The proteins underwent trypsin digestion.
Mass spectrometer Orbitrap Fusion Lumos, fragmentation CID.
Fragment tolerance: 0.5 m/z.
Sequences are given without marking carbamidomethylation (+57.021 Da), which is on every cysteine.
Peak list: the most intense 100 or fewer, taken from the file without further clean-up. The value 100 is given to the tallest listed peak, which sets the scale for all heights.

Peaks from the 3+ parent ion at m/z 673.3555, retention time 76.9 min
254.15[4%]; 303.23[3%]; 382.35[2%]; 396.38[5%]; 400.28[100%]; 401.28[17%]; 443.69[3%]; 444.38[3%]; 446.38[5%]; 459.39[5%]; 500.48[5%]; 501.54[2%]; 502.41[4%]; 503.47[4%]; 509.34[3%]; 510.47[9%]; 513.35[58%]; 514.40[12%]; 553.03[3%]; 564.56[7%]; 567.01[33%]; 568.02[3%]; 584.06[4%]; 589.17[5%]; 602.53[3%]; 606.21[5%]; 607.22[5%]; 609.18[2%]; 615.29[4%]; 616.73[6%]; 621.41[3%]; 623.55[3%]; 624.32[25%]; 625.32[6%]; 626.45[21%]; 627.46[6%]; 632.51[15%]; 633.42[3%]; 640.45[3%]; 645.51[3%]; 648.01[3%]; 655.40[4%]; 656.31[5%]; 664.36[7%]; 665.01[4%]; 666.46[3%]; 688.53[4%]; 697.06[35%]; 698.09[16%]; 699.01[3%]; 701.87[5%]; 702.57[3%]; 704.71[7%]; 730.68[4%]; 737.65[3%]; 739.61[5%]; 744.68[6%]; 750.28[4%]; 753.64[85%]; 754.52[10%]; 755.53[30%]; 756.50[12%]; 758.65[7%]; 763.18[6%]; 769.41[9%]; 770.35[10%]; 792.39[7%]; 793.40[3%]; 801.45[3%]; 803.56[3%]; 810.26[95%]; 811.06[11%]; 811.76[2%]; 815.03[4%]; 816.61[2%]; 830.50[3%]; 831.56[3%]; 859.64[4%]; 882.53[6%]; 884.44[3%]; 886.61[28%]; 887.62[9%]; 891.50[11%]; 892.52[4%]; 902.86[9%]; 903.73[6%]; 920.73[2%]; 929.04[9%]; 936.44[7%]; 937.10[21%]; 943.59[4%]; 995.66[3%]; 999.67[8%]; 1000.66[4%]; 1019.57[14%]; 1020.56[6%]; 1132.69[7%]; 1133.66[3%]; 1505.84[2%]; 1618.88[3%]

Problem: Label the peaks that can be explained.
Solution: y3 +GVK 303.23; y4 +P 400.28; y5 +I 513.35; y6 +L 626.45; y7 +E 755.53; y8 +M 886.61; y9 +L 999.67; y9^2 500.48; y10^2 +Q 564.56; b6 624.32; b8 +PA 792.39; b9 +V 891.50; b9^2 446.38; b10 +Q 1019.57; b10^2 510.47; b11 +L 1132.69; b11^2 567.01; b12^2 +M 632.51; b13^2 +E 697.06; b14 +L 1505.84; b14^2 753.64; b15 +I 1618.88; b15^2 810.26; y4-18 382.35; y4+i 401.28; y5+i 514.40; b6+i 625.32; y6+i 627.46; y7+i 756.50; b8+i 793.40; y8+i 887.62; b9+i 892.52; y9+i 1000.66; b10+i 1020.56; b11+i 1133.66

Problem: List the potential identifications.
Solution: SQGM(ox)GFPAVQLMELIPGVK - 0.99